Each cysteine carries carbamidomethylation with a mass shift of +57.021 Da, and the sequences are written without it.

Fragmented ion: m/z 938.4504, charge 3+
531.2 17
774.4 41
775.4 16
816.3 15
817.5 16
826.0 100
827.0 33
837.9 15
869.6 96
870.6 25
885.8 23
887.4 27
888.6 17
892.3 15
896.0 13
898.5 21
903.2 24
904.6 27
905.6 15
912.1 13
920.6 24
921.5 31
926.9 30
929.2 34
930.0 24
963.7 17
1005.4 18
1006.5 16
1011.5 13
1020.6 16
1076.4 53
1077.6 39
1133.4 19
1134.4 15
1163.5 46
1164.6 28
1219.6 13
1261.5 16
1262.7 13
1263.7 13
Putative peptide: IFSSKEEALASPEYQDMLNEEINR [confident]
Modified residues: none
Monoisotopic mass: 2812.3225 Da
Precursor mass error: +2.4 ppm
Backbone bonds with an ion: 10 of 23
Neutral mass: 2812.329 Da
Matched peaks:
y13 2+ 826.0
y14 2+ 869.6
b10 1076.4
b11 1163.5
y6 774.4
b11 isotope 1164.6
y7 887.4
b16 2+ 898.5
y9 1133.4
b9 1005.4
y4 531.2
b18 2+ 1020.6
y10 1261.5
y6 isotope 775.4
b8 892.3
y9 isotope 1134.4
y15-H2O 2+ 896.0
b18-H2O 2+ 1011.5

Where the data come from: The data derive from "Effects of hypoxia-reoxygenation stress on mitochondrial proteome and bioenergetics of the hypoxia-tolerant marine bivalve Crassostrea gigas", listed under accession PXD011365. The specimen is from Magallana gigas. Sample conditions: material: gill mitochondria; extract: phosphoprotein-enriched mitochondrial proteins. Proteins were cut into peptides with trypsin. Fragments were measured at unit resolution, so match them within 0.5 m/z.